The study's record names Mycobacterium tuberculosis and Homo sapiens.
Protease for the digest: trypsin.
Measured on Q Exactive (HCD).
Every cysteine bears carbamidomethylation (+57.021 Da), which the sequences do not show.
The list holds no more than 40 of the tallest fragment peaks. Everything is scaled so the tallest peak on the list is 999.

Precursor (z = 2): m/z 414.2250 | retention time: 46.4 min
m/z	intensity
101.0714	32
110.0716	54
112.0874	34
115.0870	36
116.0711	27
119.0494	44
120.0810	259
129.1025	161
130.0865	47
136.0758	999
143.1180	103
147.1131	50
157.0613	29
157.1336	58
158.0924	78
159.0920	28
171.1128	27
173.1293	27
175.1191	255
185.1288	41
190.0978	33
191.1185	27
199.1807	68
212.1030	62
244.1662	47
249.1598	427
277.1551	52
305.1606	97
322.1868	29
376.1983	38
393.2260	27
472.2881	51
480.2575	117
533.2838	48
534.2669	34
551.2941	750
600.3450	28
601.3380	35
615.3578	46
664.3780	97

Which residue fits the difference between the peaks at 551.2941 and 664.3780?
A residue mass of 113.0841, that of leucine or isoleucine (L/I), matches the observed gap of 113.0839.

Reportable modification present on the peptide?
Nope.

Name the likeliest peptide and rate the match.
YIASAFR
Estimated probability: 99%

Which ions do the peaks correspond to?
112.0874 [imm R-NH3], 120.0810 [imm F], 136.0758 [imm Y], 157.1336 [internal-IA-CO], 158.0924 [y1-NH3], 175.1191 [y1], 185.1288 [internal-IA], 249.1598 [a2], 277.1551 [b2], 305.1606 [y2-NH3], 322.1868 [y2], 376.1983 [y3-NH3], 393.2260 [y3], 480.2575 [y4], 533.2838 [y5-H2O], 534.2669 [y5-NH3], 551.2941 [y5], 664.3780 [y6]